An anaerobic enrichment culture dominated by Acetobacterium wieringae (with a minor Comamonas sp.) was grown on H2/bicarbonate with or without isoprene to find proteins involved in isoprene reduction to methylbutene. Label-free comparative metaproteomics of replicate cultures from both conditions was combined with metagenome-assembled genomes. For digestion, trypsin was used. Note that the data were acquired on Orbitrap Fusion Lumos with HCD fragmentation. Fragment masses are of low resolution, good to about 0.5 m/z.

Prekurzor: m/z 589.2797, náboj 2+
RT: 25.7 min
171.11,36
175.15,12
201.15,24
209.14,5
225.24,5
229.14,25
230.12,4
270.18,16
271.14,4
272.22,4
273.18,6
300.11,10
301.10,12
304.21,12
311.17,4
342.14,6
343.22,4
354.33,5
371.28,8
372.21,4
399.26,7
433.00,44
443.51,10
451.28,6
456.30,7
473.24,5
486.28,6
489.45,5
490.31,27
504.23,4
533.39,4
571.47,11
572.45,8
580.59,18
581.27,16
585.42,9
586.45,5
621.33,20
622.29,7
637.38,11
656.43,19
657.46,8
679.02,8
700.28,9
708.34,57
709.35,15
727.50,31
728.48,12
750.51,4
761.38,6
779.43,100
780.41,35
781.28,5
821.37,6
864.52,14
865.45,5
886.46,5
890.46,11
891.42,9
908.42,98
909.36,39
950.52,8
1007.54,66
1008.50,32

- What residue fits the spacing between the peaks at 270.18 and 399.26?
  The two peaks differ by 129.08; this matches glutamate (E), residue mass 129.04.

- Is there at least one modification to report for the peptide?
  No, none.

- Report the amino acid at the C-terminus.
  Arginine, R.

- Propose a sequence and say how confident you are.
  AVVEASMGEER 99%

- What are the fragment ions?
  {"b2": 171.11, "y1": 175.15, "b3": 270.18, "y2": 304.21, "y5++": 311.17, "a4": 371.28, "b4": 399.26, "y4-NH3": 473.24, "y4": 490.31, "y9++": 504.23, "precursor-H2O++": 580.59, "y5": 621.33, "y5 M+1": 622.29, "y6": 708.34, "y6 M+1": 709.35, "y7-H2O": 761.38, "y7": 779.43, "y7 M+1": 780.41, "y8-H2O": 890.46, "y8": 908.42, "y8 M+1": 909.36, "y9": 1007.54, "y9 M+1": 1008.50}